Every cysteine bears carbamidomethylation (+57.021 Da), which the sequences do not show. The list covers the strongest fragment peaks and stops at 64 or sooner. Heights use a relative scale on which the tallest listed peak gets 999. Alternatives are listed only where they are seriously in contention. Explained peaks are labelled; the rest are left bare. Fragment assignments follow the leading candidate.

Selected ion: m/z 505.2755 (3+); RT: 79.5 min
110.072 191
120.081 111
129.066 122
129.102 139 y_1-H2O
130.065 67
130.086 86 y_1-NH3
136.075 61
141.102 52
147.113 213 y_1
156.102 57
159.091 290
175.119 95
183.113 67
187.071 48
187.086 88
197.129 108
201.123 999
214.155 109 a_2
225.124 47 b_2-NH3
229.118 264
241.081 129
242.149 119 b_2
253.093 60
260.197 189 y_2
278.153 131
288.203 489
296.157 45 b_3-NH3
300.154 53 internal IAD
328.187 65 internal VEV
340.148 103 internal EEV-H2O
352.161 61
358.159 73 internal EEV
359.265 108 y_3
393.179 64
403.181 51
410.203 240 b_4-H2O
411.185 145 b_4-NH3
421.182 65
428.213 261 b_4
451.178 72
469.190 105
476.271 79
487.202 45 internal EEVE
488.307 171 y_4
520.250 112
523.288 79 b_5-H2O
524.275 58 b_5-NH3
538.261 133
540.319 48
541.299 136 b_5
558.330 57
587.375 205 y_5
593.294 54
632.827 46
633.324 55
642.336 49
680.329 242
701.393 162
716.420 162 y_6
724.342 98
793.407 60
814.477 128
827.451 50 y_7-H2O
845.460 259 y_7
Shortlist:
1) QIADLQEEVEVLK | confident
Modified residues: none; Elemental formula: C66H112N16O24; Calculated monoisotopic mass: 1512.8035 Da; Precursor error: +0.7 ppm; Bonds covered: 10 of 12; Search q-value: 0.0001; Residues whose order the peaks leave open: Q1-I2, A3-D4

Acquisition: Species sampled: Giardia lamblia ATCC 50803. Sample conditions: material: trophozoite cells; medium: TYI-S-33; strain: WB-C6; genotype: parental, metronidazole sensitive. Enzyme used for proteolysis: trypsin. The spectra come from Q Exactive Plus, and fragmentation was by HCD.